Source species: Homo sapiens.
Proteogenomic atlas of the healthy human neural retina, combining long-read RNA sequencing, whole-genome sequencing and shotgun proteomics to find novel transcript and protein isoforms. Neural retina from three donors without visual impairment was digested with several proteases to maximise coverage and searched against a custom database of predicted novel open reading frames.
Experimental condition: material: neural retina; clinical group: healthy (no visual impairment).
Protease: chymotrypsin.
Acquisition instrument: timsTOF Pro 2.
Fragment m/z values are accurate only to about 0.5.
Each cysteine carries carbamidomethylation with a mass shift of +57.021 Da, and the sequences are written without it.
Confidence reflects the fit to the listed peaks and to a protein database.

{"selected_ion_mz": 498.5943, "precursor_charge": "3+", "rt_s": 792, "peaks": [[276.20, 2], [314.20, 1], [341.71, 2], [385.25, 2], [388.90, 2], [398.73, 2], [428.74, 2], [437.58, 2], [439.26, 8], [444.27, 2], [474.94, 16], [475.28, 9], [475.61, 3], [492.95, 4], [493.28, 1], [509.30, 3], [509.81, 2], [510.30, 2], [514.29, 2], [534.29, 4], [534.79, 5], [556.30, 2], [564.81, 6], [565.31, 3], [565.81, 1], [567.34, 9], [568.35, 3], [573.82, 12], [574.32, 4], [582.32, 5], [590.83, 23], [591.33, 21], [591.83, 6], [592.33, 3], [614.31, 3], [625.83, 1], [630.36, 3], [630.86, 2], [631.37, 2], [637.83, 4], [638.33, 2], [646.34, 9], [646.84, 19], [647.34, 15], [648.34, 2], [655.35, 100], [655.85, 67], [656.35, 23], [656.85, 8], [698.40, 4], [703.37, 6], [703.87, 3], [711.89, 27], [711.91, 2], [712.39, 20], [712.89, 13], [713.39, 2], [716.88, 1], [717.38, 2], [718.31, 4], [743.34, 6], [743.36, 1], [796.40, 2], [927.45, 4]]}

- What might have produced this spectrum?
  ALELRDNDKTRY
Estimated confidence: 99%

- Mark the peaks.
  {"y3": 439.26, "y4": 567.34, "y6^2": 398.73, "y8^2": 534.29, "y9^2": 590.83, "y10^2": 655.35, "y11^2": 711.89, "y11^3": 474.94, "b6": 698.40, "b8": 927.45, "y10-H2O^2": 646.34, "b5-H2O": 565.31, "y4+i": 568.35}

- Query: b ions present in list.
  b6 and b8.

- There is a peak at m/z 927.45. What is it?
  The peak at m/z 927.45 is b8: the first 8 residues (ALELRDND), charge 1+.

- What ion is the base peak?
  m/z 655.35: y10^2, the last 10 residues (ELRDNDKTRY), charge 2+.